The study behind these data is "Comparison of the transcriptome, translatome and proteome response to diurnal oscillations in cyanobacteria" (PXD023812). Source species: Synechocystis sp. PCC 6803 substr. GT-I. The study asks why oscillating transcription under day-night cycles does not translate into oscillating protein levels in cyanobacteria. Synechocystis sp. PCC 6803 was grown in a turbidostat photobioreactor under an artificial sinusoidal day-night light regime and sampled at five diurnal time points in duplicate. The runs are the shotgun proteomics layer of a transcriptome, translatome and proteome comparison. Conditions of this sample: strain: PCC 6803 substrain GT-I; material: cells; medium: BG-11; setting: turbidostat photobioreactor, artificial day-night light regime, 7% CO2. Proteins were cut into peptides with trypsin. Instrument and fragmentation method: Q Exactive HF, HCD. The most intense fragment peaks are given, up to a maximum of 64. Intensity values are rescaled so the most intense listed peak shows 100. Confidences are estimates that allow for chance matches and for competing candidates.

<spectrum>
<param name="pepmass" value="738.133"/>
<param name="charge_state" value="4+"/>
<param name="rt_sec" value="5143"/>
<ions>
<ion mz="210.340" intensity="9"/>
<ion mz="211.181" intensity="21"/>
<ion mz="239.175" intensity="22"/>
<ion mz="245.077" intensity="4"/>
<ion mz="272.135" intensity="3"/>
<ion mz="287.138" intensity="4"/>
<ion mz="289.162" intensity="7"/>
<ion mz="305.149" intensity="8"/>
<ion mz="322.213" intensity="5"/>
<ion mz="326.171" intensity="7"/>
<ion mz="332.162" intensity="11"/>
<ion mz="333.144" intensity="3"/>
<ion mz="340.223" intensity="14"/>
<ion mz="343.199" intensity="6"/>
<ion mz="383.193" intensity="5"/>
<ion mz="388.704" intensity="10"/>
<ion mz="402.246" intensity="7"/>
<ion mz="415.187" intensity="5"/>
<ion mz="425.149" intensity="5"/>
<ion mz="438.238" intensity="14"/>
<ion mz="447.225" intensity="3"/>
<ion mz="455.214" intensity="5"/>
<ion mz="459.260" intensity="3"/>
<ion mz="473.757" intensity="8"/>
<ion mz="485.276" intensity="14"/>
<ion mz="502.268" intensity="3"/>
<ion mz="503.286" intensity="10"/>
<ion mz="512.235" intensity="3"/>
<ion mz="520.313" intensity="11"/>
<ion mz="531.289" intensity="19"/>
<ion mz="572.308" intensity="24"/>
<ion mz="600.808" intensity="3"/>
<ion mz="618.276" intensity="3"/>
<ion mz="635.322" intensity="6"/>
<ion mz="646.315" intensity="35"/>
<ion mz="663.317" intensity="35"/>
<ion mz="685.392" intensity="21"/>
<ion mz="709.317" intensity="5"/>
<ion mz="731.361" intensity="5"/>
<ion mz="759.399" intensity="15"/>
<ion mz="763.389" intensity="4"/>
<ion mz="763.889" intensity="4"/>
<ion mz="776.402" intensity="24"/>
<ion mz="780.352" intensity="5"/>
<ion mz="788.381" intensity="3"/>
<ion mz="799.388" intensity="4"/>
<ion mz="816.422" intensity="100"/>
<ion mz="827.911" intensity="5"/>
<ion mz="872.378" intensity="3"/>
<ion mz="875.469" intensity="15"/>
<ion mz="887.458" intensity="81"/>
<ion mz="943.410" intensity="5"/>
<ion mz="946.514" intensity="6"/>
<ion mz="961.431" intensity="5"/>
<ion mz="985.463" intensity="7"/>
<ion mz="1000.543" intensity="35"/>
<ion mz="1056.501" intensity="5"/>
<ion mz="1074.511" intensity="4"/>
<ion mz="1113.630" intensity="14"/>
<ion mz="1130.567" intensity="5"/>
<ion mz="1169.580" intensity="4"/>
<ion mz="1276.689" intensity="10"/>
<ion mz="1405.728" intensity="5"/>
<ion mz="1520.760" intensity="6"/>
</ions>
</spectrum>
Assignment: no reliable match
Neutral mass: 2948.503 Da